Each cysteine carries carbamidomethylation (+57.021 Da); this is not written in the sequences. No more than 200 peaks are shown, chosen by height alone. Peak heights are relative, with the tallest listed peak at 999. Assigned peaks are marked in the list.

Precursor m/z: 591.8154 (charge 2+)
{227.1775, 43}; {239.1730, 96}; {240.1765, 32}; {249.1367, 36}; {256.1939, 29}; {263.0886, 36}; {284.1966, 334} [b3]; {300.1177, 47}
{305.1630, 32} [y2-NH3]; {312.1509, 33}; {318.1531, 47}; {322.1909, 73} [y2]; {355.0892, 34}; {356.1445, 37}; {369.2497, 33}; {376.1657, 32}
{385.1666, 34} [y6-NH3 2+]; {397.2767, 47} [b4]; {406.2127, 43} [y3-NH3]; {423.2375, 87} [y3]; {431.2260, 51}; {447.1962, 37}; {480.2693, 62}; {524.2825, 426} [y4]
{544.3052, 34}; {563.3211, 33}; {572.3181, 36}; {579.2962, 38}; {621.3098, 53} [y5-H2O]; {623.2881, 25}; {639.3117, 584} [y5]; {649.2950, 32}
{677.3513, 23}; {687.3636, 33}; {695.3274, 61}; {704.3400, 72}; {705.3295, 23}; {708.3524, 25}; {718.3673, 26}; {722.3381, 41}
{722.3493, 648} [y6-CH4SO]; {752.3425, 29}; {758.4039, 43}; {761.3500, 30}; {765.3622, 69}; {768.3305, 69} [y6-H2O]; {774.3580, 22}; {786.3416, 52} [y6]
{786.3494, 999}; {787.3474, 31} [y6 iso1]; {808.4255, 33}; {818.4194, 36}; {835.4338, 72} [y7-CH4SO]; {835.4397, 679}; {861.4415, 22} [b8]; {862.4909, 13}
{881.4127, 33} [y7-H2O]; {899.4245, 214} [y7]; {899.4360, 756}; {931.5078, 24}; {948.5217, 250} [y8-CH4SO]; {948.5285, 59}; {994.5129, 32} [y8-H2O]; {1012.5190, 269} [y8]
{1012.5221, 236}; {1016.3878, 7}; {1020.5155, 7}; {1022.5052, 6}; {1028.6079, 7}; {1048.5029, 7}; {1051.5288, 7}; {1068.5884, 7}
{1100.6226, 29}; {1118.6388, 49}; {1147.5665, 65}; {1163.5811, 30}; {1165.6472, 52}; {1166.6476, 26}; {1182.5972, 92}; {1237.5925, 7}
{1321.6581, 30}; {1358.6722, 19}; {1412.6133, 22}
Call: GLLLM[Oxidation]DTTFR (0.99)
Mods: oxidation on M5; Chemical formula: C52H87N13O16S; Monoisotopic mass: 1181.6114 Da; Precursor mass error: +4.1 ppm; Bonds covered: 7 of 9; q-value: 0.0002; Precursor neutral mass: 1181.616 Da; Order not shown by the fragments: G1-L2, F9-R10

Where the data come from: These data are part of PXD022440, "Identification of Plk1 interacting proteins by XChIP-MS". The sample is from Xenopus laevis. Sample conditions: material: chromatin immunoprecipitate from sperm nuclei replicated in egg extract; extract: formaldehyde cross-linked chromatin immunoprecipitation, in-gel tryptic digest. Cleaved with trypsin. Instrument for these spectra: TripleTOF 4600.